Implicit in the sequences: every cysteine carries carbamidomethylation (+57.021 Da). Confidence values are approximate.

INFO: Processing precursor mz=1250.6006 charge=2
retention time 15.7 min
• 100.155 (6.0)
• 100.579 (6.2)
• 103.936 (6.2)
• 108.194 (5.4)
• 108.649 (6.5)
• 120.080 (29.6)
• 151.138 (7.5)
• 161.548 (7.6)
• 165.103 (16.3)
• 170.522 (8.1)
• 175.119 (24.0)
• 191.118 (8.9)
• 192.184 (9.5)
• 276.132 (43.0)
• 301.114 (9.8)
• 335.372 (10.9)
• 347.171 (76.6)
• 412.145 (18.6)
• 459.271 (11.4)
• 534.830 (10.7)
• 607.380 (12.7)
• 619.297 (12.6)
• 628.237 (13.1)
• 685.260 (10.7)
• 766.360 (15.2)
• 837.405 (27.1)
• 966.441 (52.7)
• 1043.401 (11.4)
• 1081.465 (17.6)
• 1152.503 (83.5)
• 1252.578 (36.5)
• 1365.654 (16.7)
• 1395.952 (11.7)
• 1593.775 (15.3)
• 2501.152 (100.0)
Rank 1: FQAFLNGETQIVADEAFCNAVR (99%)
Molecular formula: C110H166N30O35S; Theoretical neutral mass: 2499.1853 Da; Mass error: +0.6 ppm; Backbone bonds with an ion: 11 of 21; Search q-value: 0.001; Order taken from the database: F1-Q2, F4-E8, T9-V12, N19-V21
Identified fragments:
1152.503 → y10
347.171 → b3
966.441 → y8
276.132 → b2
120.080 → F immonium
837.405 → y7
175.119 → y1
1081.465 → y9
1593.775 → y14
766.360 → y6
619.297 → y5
459.271 → y4
301.114 → int(NGE)

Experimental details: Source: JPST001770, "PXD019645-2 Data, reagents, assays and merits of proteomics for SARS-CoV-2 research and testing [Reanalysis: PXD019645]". Cell line proteomes, deep-scale with peptide fractionation; LC-MS/MS on an Orbitrap Fusion Lumos; reanalysed with MaxQuant. Cleaved with trypsin. The mass spectrometer was Orbitrap Fusion Lumos.